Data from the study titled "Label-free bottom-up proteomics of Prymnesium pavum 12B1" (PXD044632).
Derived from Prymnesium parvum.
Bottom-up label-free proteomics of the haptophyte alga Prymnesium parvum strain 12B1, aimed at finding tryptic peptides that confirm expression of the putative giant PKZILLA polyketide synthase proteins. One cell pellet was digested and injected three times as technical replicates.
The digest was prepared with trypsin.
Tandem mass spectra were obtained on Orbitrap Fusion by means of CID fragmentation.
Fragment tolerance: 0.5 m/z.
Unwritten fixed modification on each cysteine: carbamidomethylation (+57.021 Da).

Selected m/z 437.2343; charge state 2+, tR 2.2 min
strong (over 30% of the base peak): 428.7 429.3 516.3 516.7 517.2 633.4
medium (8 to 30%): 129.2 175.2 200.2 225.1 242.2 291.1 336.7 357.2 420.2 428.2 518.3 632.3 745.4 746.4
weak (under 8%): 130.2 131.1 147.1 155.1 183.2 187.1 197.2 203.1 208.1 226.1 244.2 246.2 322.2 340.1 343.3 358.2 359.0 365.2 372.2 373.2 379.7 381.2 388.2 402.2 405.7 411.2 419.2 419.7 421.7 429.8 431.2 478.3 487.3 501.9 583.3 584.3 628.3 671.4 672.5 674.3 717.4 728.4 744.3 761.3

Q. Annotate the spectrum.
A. 147.1 y1, 291.1 y3, 420.2 y4, 517.2 y5, 632.3 y6, 745.4 y7, 242.2 b2, 357.2 b3, 583.3 b5, 129.2 y1-H2O, 187.1 y2-NH3, 402.2 y4-H2O, 728.4 y7-NH3, 225.1 b2-NH3, 340.1 b3-NH3, 428.2 prec-H2O²⁺, 358.2 b3 iso1, 518.3 y5 iso1

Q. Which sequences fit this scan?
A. KLDPESGK, probability 0.99

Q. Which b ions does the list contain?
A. b2, b3 and b5.

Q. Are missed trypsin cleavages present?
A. It contains 1, located after K1.

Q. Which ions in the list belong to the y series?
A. y1, y3, y4, y5, y6 and y7.

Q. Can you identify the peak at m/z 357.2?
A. Ion: b3. m/z: 357.2. Corresponds to the first 3 residues (KLD), charge 1+.